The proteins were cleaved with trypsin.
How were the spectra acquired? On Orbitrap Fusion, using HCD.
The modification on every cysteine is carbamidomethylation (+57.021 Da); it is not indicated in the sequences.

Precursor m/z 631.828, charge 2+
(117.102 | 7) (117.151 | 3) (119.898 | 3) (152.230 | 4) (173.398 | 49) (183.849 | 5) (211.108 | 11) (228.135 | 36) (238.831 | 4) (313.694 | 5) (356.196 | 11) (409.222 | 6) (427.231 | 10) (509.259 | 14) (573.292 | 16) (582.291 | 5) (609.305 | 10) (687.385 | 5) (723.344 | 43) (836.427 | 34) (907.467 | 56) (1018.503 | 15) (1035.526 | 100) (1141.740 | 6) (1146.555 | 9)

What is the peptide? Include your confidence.
#1 VQQAINEAYAR, probability 0.99

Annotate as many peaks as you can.
1035.53 [y9], 907.47 [y8], 723.34 [y6], 228.14 [b2], 836.43 [y7], 573.29 [y10-H2O++], 1018.50 [y9-NH3], 509.26 [y9-H2O++], 211.11 [b2-NH3], 356.20 [b3], 609.31 [y5], 427.23 [b4], 1146.56 [y10-NH3], 409.22 [y3], 582.29 [y10++]

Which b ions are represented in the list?
b2, b3 and b4.